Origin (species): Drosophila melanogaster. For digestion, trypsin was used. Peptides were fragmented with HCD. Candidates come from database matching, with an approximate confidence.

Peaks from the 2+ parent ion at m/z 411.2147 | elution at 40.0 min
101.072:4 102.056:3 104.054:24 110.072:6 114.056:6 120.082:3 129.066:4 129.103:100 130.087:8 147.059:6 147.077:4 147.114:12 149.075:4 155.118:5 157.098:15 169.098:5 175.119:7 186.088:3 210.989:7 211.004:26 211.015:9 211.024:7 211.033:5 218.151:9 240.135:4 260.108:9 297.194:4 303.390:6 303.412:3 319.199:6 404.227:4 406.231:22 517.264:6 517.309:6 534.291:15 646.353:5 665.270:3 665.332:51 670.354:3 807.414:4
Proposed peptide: GVMQSTAK (confidence 99%)
Modifications: none
Elemental formula: C33H60N10O12S
Cleavages seen: 6 of 7
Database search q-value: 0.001
Protein match: AFG3 like matrix AAA peptidase subunit 2, isoform A (Afg3l2, Q8T4G5)
Position in protein: 309-316
Species: Drosophila melanogaster
Precursor neutral mass: 820.415 Da
Residues the ladder does not order: G1-V2
Fragment matches:
101.072 4 imm(Q)
102.056 3 unknown
104.054 24 imm(M)
110.072 6 unknown
114.056 6 unknown
120.082 3 unknown
129.066 4 unknown
129.103 100 a2
130.087 8 y1-NH3
147.059 6 unknown
147.077 4 unknown
147.114 12 y1
149.075 4 unknown
155.118 5 unknown
157.098 15 b2
169.098 5 unknown
175.119 7 unknown
186.088 3 unknown
210.989 7 unknown
211.004 26 unknown
211.015 9 unknown
211.024 7 unknown
211.033 5 unknown
218.151 9 y2
240.135 4 unknown
260.108 9 int(MQ)
297.194 4 unknown
303.390 6 unknown
303.412 3 unknown
319.199 6 y3
404.227 4 unknown
406.231 22 y4
517.264 6 y5-NH3
517.309 6 unknown
534.291 15 y5
646.353 5 unknown
665.270 3 unknown
665.332 51 y6
670.354 3 unknown
807.414 4 unknown